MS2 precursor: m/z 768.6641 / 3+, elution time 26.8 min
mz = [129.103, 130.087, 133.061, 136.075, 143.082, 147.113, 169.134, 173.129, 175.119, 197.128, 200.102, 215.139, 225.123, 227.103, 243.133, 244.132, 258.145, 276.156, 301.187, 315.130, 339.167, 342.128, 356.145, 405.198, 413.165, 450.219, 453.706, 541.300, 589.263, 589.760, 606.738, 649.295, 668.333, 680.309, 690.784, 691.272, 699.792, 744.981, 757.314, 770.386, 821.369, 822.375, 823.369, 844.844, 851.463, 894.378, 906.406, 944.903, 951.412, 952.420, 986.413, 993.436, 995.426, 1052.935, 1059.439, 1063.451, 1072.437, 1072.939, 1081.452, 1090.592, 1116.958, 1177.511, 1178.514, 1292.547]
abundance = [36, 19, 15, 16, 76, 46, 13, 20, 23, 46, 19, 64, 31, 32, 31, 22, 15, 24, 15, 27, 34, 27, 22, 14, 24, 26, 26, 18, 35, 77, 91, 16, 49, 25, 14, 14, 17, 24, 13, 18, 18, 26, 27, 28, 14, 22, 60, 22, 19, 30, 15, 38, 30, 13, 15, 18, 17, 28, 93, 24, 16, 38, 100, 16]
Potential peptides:
1) AAGDTTVIENSDVSPETESSEK plus a calcium ion in place of two protons (+37.947 Da), site not determined (prob. 90%)
From protein: Kinectin (KTN1, Q86UP2)
Precursor neutral mass: 2302.970 Da
Ions assigned: 147.113 = y1 +K, 276.156 = y2 +E, 450.219 = y4 +SS, 680.309 = y6 +TE, 906.406 = y8 +PE, 453.706 = y8++, 993.436 = y9 +S, 844.844 = y15++, 894.378 = y16++ +V, 944.903 = y17++ +T, 995.426 = y18++ +T, 1052.935 = y19++ +D, 1081.452 = y20++ +G, 744.981 = y21+++ +A, 143.082 = b2 +AA, 200.102 = b3 +G, 315.130 = b4 +D, 129.103 = y1-H2O, 130.087 = y1-NH3, 258.145 = y2-H2O, 986.413 = y18-H2O++, 1072.437 = y20-H2O++, 1072.939 = y20-NH3++

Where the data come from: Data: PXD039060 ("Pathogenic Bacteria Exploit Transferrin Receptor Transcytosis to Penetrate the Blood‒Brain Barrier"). The specimen is from Homo sapiens. Sample details: strain: HBMEC (human brain microvascular endothelial cells). The protease used was trypsin. Setup: Q Exactive HF, HCD.